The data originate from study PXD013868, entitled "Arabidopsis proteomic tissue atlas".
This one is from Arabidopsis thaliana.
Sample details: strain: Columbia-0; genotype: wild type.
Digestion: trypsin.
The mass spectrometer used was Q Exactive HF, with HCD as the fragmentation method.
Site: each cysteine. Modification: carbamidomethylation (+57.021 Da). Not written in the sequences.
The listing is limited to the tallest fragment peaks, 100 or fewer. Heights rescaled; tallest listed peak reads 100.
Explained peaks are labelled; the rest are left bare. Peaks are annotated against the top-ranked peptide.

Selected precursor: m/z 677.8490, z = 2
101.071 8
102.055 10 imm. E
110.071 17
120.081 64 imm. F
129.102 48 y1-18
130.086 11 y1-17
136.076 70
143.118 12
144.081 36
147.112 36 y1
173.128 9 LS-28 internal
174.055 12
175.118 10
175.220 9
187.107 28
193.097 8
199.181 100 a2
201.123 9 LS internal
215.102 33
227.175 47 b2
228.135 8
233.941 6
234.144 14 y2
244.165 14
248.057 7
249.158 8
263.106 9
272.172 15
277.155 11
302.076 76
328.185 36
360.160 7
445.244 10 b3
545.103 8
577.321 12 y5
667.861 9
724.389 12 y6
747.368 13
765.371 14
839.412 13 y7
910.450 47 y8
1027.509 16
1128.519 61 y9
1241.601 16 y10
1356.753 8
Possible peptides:
1) ILW[Dioxidation]ADFTELSK	90%
Modified residues: dioxidation on W3
Chemical formula: C63H95N13O20
Calculated mass: 1353.6816 Da
Residues whose order the peaks leave open: T7-L9